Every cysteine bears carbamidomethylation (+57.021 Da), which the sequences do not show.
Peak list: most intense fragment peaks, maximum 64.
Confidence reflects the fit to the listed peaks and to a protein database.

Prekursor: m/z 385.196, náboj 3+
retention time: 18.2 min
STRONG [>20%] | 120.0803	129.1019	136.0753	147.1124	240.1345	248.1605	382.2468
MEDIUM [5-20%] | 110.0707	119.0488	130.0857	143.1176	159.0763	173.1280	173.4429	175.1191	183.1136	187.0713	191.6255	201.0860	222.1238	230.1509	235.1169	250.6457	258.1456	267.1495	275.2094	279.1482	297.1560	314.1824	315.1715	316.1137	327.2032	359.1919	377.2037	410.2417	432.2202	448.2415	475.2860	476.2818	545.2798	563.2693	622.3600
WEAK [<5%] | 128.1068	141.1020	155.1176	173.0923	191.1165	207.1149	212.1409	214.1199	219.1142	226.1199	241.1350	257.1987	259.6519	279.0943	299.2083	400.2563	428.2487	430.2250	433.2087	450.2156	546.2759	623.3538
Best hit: EKGIYDAETK
Estimated confidence: very high
Mods: none; Calculated mass: 1152.5663 Da; Source protein: Formate acetyltransferase (pflB, D5RDZ7); Residues: 59-68; Precursor neutral mass: 1152.566 Da; Order taken from the database: E1-K2
Peak labels:
129.10 → y1-H2O
130.09 → y1-NH3
136.08 → imm Y
147.11 → y1
159.08 → internal DA-CO
173.09 → internal AE-CO
187.07 → internal DA
201.09 → internal AE
230.15 → a2
240.13 → b2-H2O
241.14 → b2-H2O iso1
248.16 → y2
258.15 → b2
297.16 → b3-H2O
299.21 → internal KGI
315.17 → b3
316.11 → internal DAE
359.19 → y3-H2O
377.20 → y3
400.26 → a4
410.24 → b4-H2O
428.25 → b4
430.23 → y4-H2O
448.24 → y4
563.27 → y5

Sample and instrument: Taxon: Fusobacterium nucleatum subsp. nucleatum ATCC 23726. Experimental condition: strain: ATCC 23726. The digestion used trypsin. The instrument in this experiment was Orbitrap Fusion; ions were fragmented by HCD.